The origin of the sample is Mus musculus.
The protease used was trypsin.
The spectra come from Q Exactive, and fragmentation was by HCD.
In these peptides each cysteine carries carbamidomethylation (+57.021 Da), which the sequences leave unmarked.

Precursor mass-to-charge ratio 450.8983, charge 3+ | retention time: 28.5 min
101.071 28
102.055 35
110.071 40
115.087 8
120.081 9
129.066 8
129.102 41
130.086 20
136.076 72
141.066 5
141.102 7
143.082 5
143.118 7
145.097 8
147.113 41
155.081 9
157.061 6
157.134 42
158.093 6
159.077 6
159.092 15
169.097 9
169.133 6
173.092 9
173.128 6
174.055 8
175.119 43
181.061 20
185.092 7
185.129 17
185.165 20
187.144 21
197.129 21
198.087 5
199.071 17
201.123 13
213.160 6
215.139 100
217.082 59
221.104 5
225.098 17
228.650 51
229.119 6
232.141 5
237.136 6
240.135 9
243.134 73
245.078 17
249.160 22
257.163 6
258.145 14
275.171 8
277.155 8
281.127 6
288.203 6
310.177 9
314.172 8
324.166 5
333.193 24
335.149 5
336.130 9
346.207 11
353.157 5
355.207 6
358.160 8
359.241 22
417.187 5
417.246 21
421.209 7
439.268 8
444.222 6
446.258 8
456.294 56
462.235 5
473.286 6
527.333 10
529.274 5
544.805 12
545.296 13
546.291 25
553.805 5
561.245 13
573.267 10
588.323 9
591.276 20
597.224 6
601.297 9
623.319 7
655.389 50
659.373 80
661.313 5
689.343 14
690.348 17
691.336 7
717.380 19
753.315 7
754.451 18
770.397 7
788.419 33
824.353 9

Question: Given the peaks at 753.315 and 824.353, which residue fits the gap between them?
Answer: The gap equals 71.038 and corresponds to alanine (A), which has a residue mass of 71.037.

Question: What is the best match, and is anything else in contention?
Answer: DEQSHVGAAPALR
Confidence in the match: near certain, 99%

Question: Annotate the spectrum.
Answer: imm. Q 101.07; imm. E 102.06; imm. H 110.07; y1-NH3+ 158.09; y1+ 175.12; a2+ 217.08; y4++ 228.65; int AAP 240.14; b2+ 245.08; y2+ 288.20; int SHV 324.17; int QSH-H2O 335.15; int QSH 353.16; y3+ 359.24; y4-NH3+ 439.27; y9++ 446.26; y4+ 456.29; y5+ 527.33; y11-H2O++ 544.81; y11-NH3++ 545.30; y11++ 553.81; b5+ 597.22; y7+ 655.39; b7+ 753.32; y8+ 754.45; b8+ 824.35